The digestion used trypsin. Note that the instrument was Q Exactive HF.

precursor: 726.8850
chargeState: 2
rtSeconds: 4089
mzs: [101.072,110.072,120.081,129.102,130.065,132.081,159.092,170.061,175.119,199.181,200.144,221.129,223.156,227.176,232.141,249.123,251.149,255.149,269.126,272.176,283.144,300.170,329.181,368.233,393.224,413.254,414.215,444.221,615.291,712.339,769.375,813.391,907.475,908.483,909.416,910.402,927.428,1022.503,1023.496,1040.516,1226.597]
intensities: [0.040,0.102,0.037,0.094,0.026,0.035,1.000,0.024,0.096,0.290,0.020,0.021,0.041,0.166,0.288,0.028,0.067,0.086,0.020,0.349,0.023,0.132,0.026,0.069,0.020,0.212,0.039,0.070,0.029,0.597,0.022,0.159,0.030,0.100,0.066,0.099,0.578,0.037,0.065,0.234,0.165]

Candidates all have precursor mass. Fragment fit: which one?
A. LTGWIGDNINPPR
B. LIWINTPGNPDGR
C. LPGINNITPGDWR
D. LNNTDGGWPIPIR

B, i.e. LIWINTPGNPDGR. Matched b and y ions per candidate: 2 for A, 11 for B, 1 for C and 1 for D.

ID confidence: very strong, 99%
Interpreted peaks: 159.09 immonium W | 175.12 y1 | 199.18 a2 | 227.18 b2 | 232.14 y2 | 269.13 int. PGN | 272.18 int. IW-CO | 300.17 int. IW | 329.18 int. INT | 413.25 b3 | 414.22 int. WIN | 444.22 y4 | 615.29 y6 | 712.34 y7 | 813.39 y8 | 909.42 y9-H2O | 910.40 y9-NH3 | 927.43 y9 | 1022.50 y10-H2O | 1023.50 y10-NH3 | 1040.52 y10 | 1226.60 y11